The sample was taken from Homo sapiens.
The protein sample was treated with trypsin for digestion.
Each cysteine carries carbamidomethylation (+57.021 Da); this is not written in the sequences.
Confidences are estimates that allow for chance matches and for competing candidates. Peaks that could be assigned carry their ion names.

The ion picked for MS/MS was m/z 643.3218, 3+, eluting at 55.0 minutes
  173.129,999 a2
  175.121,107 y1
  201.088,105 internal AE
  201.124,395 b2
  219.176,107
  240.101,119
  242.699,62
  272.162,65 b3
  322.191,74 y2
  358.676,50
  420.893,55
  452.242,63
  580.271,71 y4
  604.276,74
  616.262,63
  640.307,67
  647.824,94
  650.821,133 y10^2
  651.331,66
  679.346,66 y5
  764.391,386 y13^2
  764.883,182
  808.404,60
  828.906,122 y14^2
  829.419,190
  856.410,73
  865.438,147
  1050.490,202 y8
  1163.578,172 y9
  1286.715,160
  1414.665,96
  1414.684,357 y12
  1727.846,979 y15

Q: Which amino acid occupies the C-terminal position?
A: Arginine (R).

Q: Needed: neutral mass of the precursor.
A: Result 1926.944 Da; calc: (m/z − 1.00728) × 3.

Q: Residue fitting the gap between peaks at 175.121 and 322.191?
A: Peak-to-peak difference 147.070; matches phenylalanine (F), residue mass 147.068.

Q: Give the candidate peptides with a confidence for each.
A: SLAELGGHLDQQVEEFR (0.99)

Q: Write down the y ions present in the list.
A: y1, y2, y4, y5, y8, y9, y10, y12, y13, y14 and y15.